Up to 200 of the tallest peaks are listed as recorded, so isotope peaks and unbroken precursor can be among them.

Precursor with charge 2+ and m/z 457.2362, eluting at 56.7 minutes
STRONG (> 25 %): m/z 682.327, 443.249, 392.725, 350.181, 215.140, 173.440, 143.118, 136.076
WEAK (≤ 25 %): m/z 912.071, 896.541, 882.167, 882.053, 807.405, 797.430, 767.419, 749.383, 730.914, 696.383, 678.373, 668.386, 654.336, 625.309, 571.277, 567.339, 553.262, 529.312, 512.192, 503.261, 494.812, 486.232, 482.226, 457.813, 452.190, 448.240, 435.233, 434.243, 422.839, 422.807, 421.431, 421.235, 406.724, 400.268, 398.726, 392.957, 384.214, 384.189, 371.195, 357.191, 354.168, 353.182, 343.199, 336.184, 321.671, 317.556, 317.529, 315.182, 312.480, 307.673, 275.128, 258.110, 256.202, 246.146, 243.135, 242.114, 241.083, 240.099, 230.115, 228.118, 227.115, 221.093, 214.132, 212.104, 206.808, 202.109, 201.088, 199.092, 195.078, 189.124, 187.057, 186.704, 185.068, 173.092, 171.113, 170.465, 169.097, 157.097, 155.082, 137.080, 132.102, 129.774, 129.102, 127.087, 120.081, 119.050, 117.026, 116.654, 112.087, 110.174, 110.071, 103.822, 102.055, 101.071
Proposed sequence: QELEAPGGI (fairly high, 90%)
Modifications: none | Theoretical neutral mass: 912.4553 Da | Bonds covered: 6 of 8 | Protein: COP9 signalosome complex subunit 8 (COPS8, Q99627) | Location: 23-31 | Neutral mass: 912.458 Da | Order not fixed by the main ion series: Q1-E2, E4-A5
Labelled peaks:
m/z 132.102: y1
m/z 189.124: y2
m/z 246.146: y3
m/z 343.199: y4
m/z 258.110: b2
m/z 371.195: b3
m/z 571.277: b5
m/z 171.113: y2-18
m/z 240.099: b2-18
m/z 241.083: b2-17
m/z 353.182: b3-18
m/z 354.168: b3-17
m/z 482.226: b4-18
m/z 553.262: b5-18
m/z 101.071: a1
m/z 230.115: a2
m/z 102.055: imm. E

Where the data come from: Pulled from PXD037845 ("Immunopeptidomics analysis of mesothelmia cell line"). Origin (species): Homo sapiens. The peptides were not produced by a protease digestion step. Instrument of acquisition: Orbitrap Fusion.